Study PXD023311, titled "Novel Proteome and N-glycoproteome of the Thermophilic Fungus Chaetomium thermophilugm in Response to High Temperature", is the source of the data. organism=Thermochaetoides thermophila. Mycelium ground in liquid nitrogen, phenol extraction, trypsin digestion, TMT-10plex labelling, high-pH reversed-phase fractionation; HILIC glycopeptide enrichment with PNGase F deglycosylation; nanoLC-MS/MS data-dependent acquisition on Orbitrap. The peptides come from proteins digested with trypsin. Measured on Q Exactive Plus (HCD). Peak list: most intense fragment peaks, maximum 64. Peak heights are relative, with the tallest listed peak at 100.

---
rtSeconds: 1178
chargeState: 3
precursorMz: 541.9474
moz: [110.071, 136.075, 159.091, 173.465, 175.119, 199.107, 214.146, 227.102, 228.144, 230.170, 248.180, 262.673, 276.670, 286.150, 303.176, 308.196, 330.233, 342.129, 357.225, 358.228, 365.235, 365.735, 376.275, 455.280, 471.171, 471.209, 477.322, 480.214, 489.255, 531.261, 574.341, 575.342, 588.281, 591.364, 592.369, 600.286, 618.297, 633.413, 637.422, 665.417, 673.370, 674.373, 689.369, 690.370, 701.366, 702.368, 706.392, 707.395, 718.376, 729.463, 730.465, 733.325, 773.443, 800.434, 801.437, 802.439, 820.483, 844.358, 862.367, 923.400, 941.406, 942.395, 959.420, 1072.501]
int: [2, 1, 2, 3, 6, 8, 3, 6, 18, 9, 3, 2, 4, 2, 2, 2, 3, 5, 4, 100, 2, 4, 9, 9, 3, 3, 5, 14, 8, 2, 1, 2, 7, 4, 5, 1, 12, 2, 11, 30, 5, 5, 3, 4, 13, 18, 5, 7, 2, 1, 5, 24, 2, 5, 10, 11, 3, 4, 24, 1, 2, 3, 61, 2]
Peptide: (tmt)-QPPLPEDEWQR
Conf.: firm, 99%
Also possible: n/a
Mods: a TMT 6/10/11-plex tag on the N-terminus; Error: -3.2 ppm; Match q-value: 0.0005; From protein: Eukaryotic translation initiation factor 3 subunit H (CTHT_0031570, G0S4M8); Location: 503-513; Observed mass: 1622.820 Da; Residues whose order the peaks leave open: none
Identified fragments: 159.091 = imm. W; 175.119 = y(1); 199.107 = int PE-CO; 227.102 = int PE; 230.170 = whole tag; 286.150 = y(2)-NH3; 303.176 = y(2); 308.196 = int PPL; 330.233 = a(1); 342.129 = int PED; 358.228 = b(1); 455.280 = b(2); 471.171 = int PEDE; 471.209 = y(7)-H2O++; 480.214 = y(7)++; 489.255 = y(3); 600.286 = y(4)-H2O; 618.297 = y(4); 637.422 = a(4); 665.417 = b(4); 733.325 = y(5); 844.358 = y(6)-H2O; 862.367 = y(6); 941.406 = y(7)-H2O; 942.395 = y(7)-NH3; 959.420 = y(7); 1072.501 = y(8)